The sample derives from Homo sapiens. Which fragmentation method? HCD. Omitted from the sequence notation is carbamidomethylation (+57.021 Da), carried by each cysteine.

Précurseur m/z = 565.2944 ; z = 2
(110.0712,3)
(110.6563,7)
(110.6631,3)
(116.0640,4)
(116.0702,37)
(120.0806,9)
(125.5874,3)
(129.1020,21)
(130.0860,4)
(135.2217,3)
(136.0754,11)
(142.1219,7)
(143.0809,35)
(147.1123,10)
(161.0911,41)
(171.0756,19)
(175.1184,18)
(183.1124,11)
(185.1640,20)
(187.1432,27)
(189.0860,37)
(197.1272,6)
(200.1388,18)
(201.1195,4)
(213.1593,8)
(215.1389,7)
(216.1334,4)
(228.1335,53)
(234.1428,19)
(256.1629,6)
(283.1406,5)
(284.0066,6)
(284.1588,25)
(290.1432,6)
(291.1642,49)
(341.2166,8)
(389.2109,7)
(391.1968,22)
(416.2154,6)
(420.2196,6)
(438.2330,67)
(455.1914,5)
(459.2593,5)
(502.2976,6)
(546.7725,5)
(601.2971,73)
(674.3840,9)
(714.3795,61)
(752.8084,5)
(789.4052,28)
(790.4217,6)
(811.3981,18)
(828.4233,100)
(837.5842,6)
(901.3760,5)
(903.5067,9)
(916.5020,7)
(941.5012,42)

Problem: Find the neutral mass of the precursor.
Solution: That works out to 1128.574 Da: (m/z − 1.00728) × 2.

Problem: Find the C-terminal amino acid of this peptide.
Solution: It is lysine (K).

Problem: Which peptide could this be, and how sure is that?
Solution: STINLYFGSK
Confidence in the match: 0.99

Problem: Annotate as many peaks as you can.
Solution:
* 147.1123 = y1
* 234.1428 = y2
* 291.1642 = y3
* 438.2330 = y4
* 601.2971 = y5
* 714.3795 = y6
* 828.4233 = y7
* 941.5012 = y8
* 189.0860 = b2
* 416.2154 = b4
* 129.1020 = y1-H2O
* 130.0860 = y1-NH3
* 216.1334 = y2-H2O
* 420.2196 = y4-H2O
* 811.3981 = y7-NH3
* 171.0756 = b2-H2O
* 284.1588 = b3-H2O
* 161.0911 = a2
* 187.1432 = internal-TI-CO
* 197.1272 = internal-TI-H2O
* 200.1388 = internal-IN-CO
* 215.1389 = internal-TI
* 228.1335 = internal-IN
* 341.2166 = internal-INL
* 391.1968 = internal-NLY
* 455.1914 = internal-YFGS
* 120.0806 = immonium F
* 136.0754 = immonium Y

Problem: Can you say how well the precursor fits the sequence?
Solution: A theoretical m/z of 565.2980 puts the error at -6.4 ppm.

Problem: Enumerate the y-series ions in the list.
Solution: y1, y2, y3, y4, y5, y6, y7 and y8.

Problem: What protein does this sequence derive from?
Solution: Glutathione hydrolase 1 proenzyme (GGT1, P19440), residues 398 to 407 (other genes whose proteins hold it: 5).